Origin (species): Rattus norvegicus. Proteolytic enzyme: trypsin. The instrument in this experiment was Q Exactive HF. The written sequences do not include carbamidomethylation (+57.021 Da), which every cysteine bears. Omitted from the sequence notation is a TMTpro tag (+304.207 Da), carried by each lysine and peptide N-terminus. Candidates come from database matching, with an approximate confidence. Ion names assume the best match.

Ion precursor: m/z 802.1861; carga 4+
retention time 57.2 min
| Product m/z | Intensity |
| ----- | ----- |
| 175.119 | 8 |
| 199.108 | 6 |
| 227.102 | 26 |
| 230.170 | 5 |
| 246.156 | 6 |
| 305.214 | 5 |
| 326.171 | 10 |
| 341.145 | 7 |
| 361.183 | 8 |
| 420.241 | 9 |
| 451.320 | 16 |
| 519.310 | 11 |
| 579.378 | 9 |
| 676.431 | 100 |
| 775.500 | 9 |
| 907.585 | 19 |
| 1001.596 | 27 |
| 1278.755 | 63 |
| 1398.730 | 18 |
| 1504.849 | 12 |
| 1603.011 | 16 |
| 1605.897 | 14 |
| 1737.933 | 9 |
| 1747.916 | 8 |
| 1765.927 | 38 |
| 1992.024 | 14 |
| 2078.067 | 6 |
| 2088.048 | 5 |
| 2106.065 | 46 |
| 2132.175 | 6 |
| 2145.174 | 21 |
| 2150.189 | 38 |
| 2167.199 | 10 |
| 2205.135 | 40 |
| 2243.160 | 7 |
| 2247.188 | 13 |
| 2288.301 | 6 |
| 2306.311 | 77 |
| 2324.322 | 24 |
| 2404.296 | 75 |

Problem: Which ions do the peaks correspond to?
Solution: y1 = 451.320, y2 = 579.378, y3 = 676.431, y4 = 775.500, y6 = 1001.596, b1 = 420.241, b2 = 519.310, b6 = 1278.755, b8 = 1504.849, b9 = 1605.897, b10 = 1765.927, b12 = 1992.024, b13 = 2106.065, b14 = 2205.135, b10-H2O = 1747.916, b13-H2O = 2088.048, a10 = 1737.933, a13 = 2078.067, PT internal = 199.108, PE internal = 227.102, VPE internal = 326.171, PEN internal = 341.145, tag ion = 305.214

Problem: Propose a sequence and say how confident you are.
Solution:
1) DVPTEKPETCPENVPEVPQK	99%

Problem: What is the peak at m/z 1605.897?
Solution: The annotation at m/z 1605.897 is b9, which stands for the first 9 residues (DVPTEKPET), charge 1+.

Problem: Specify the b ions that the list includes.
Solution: b1, b2, b6, b8, b9, b10, b12, b13 and b14.